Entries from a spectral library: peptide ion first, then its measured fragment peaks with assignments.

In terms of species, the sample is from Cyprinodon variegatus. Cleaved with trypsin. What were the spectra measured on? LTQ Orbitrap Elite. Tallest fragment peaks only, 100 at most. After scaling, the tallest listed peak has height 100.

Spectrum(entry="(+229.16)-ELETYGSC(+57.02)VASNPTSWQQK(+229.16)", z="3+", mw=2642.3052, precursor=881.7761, data={702.387: (100, "b4+"), 255.249: 61, 230.170: (59, "tag ion"), 632.393: (54, "y3+"), 601.339: (49, "b3+"), 865.446: (44, "b5+"), 251.247: 41, 1169.530: (41, "b8+"), 136.076: (40, "immonium Y"), 504.334: (40, "y2+"), 991.491: (40, "b7-H2O+"), 1009.503: (36, "b7+"), 255.261: 36, 922.469: (35, "b6+"), 1078.520: 32, 376.276: (32, "y1+"), 429.089: 32, 1141.534: (30, "a8+"), 133.043: (28, "immonium C(cam)"), 1103.607: (28, "y7+"), 261.269: 23, 905.500: (20, "y5+"), 257.268: 20, 359.213: (19, "b1+"), 818.470: (18, "y4+"), 837.459: (17, "a5+"), 257.255: 17, 159.092: (15, "immonium W"), 1540.723: (14, "b12+"), 981.503: (14, "a7+"), 833.455: 13, 171.113: (13, "internal VA"), 1006.544: (12, "y6+"), 487.308: (12, "y2-NH3+"), 472.296: (12, "b2+"), 1268.591: (11, "b9+"), 1311.827: 11, 1797.631: 10, 461.742: 10, 1151.523: (10, "b8-H2O+"), 980.318: 10, 1536.423: 10, 1532.719: 10, 615.365: (10, "y3-NH3+"), 1253.010: 10, 1324.310: 10, 1218.932: 9, 1491.891: 9, 684.377: (9, "b4-H2O+"), 1552.732: 9, 1103.710: 9, 445.716: 9, 838.379: 9, 1094.484: 9, 1090.187: 9, 1291.385: 8, 1240.593: 8, 1304.369: 8, 1036.691: 8, 674.394: (8, "a4+"), 1137.475: 7, 1003.175: 7, 658.362: 7, 779.773: 7, 906.490: 7, 783.430: 7, 457.849: 7, 758.513: 7, 590.523: 7, 869.753: 7, 586.241: 7, 404.134: 7, 497.678: 7, 666.653: 7, 199.108: (7, "internal PT"), 342.692: 6, 181.097: (6, "internal PT-H2O"), 642.711: 6, 446.107: 6, 594.615: 6, 419.630: 6, 367.754: 6, 520.626: 6, 137.894: 6, 323.087: 6, 398.642: 6, 396.923: 6, 171.355: 6, 444.302: (6, "a2+"), 369.035: 5, 207.088: 5, 312.145: 5, 186.153: 5, 298.138: 5, 248.071: (5, "internal SC(+57.02)"), 256.136: 5, 178.778: 5, 279.097: 5, 133.742: 5, 117.870: 5})
Est. probability: 99%

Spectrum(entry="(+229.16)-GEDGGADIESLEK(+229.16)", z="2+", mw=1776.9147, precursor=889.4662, data={255.249: 100, 251.248: 75, 253.242: 67, 255.261: 65, 230.170: (63, "tag ion"), 257.256: 57, 831.368: (50, "b7+"), 257.268: 42, 261.269: 39, 1777.917: (38, "parent+"), 531.262: (36, "b3+"), 429.089: 34, 376.275: (20, "y1+"), 705.433: (14, "y4+"), 1620.784: 12, 505.321: (11, "y2+"), 944.448: (11, "b8+"), 618.400: (10, "y3+"), 287.192: (10, "b1+"), 416.234: (10, "b2+"), 1602.753: 10, 1247.664: (9, "y10+"), 173.150: 8, 388.240: (8, "a2+"), 359.214: 8, 1780.055: 8, 588.286: (7, "b4+"), 947.559: (7, "y6+"), 716.341: (7, "b6+"), 1160.518: (7, "b10+"), 1122.573: 7, 1531.817: 7, 1402.656: (6, "b12+"), 1165.866: 6, 1133.516: 6, 331.218: 6, 1073.495: (6, "b9+"), 1029.564: 6, 1383.018: 6, 998.014: 5, 644.963: 5, 937.915: 5, 393.930: 5, 1122.438: 5, 834.473: (5, "y5+"), 657.605: 5, 645.307: (5, "b5+"), 787.527: 5, 695.723: 5, 706.874: 5, 636.367: 5, 721.125: 5, 461.197: 4, 460.275: 4, 521.612: 4, 667.490: 4, 416.579: 4, 500.697: 4, 259.198: (4, "a1+"), 114.745: 4, 383.158: 4, 321.922: 4, 285.389: 4, 419.637: 4, 328.341: 4, 415.008: 4, 188.160: 4, 266.122: 4, 313.594: 4, 354.815: 4, 290.323: 4, 263.450: 4, 344.772: 4, 158.378: 4, 304.995: 4, 229.118: 4, 278.764: 4, 236.819: 3, 150.098: 3, 165.266: 3, 113.401: 3, 181.062: 3, 174.836: 3, 135.452: 3, 184.796: 3, 167.685: 3, 104.651: 3, 174.533: 3, 184.066: 3, 100.393: 3, 113.927: 3, 104.748: 3, 189.223: 3, 101.946: 3, 109.276: 3})
Est. probability: 99%

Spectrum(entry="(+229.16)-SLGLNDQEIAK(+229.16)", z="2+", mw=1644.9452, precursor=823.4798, data={255.248: 100, 253.242: 56, 251.248: 56, 230.170: (46, "tag ion"), 257.255: 38, 255.261: 34, 257.268: 23, 487.308: (21, "b3+"), 317.202: (21, "b1+"), 829.461: (20, "b6+"), 261.269: 18, 447.313: (15, "y2+"), 1645.951: (14, "parent+"), 376.276: (14, "y1+"), 1086.562: (13, "b8+"), 430.286: (12, "b2+"), 560.398: (8, "y3+"), 402.291: (8, "a2+"), 289.208: (8, "a1+"), 1058.567: (7, "a8+"), 600.393: (7, "b4+"), 957.523: (7, "b7+"), 1488.831: 7, 817.499: (6, "y5+"), 429.088: 6, 1199.635: 6, 186.153: 5, 173.150: 5, 714.433: (5, "b5+"), 1490.828: 5, 1216.662: 4, 572.397: (4, "a4+"), 1270.686: (4, "b10+"), 1046.560: (3, "y7+"), 358.136: (3, "internal NDQ"), 689.440: (3, "y4+"), 188.160: 3, 929.517: 2, 932.521: (2, "y6+"), 800.465: (2, "y5-NH3+"), 110.071: 2, 373.136: (2, "internal DQE"), 1460.792: 2, 1455.786: 2, 1069.533: (2, "b8-NH3+"), 814.971: (2, "parent-NH3++"), 156.123: 2, 487.181: (2, "internal NDQE"), 1447.346: 2, 732.449: 2, 1535.620: 2, 351.311: 2, 846.486: 2, 757.474: 2, 101.071: (1, "immonium Q"), 1364.528: 1, 1240.180: 1, 248.180: 1, 1293.750: 1, 229.167: 1, 136.076: 1, 175.156: 1, 247.103: 1, 710.774: 1, 1017.006: 1, 934.947: 1, 731.462: 1, 767.831: 1, 307.152: 1, 739.412: 1, 365.462: 1, 258.108: 1, 445.768: 1, 842.523: 1, 181.289: 1, 570.381: 1, 589.296: 1, 574.289: 1})
Est. probability: 99%

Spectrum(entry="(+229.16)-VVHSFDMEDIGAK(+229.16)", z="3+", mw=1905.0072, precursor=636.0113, data={914.493: (100, "b6+"), 565.366: (64, "b3+"), 428.307: (50, "b2+"), 652.397: (45, "b4+"), 504.334: (44, "y3+"), 255.248: 37, 230.170: (30, "tag ion"), 255.261: 27, 110.071: (27, "immonium H"), 251.248: 26, 634.388: (26, "b4-H2O+"), 329.238: (24, "b1+"), 376.276: (20, "y1+"), 624.403: (17, "a4+"), 257.268: 16, 896.482: (15, "b6-H2O+"), 537.371: (15, "a3+"), 257.255: 14, 617.419: (14, "y4+"), 753.462: 12, 732.445: (11, "y5+"), 771.471: 11, 261.269: 10, 447.312: (10, "y2+"), 120.081: (8, "immonium F"), 833.481: 8, 301.244: (8, "a1+"), 350.135: (8, "internal SFD"), 606.392: 7, 228.134: 7, 207.113: (6, "internal SF-CO"), 143.118: 6, 248.181: 6, 400.313: (6, "a2+"), 183.150: 6, 219.080: (5, "internal DM-CO"), 781.456: (4, "b5-H2O+"), 861.488: (4, "y6+"), 235.108: (4, "internal SF"), 832.478: 4, 429.088: 4, 104.053: (4, "immonium M"), 201.123: 3, 487.193: (3, "internal HSFD"), 445.147: 3, 169.134: 2, 376.118: (2, "internal DME"), 263.103: (2, "internal FD"), 261.192: 2, 843.476: (2, "y6-H2O+"), 225.099: (2, "internal HS"), 173.150: 2, 427.306: 2, 1510.390: 2, 1395.247: 2, 1853.543: 2, 309.155: 2, 1769.115: 2, 1107.561: (2, "y8+"), 1763.457: 2, 327.204: 2, 197.129: 2, 282.687: 1, 1723.472: 1, 188.160: 1, 175.157: 1, 1085.031: 1, 507.322: 1, 1799.428: 1, 245.077: (1, "internal ED"), 186.154: 1, 156.077: 1, 1655.250: 1, 1697.864: 1, 179.093: 1, 523.344: 1, 292.191: 1, 523.272: (1, "b7++"), 492.518: 1, 1167.470: 1, 1350.087: 1, 102.055: (1, "immonium E"), 1507.137: 1, 400.237: (1, "b5++"), 1412.919: 1, 1081.873: 1, 736.427: 1, 328.255: 1, 171.077: 1, 359.249: (1, "y1-NH3+"), 1131.488: 1, 500.269: 1, 645.805: 1, 247.075: (1, "internal DM"), 233.096: 1})
Est. probability: 99%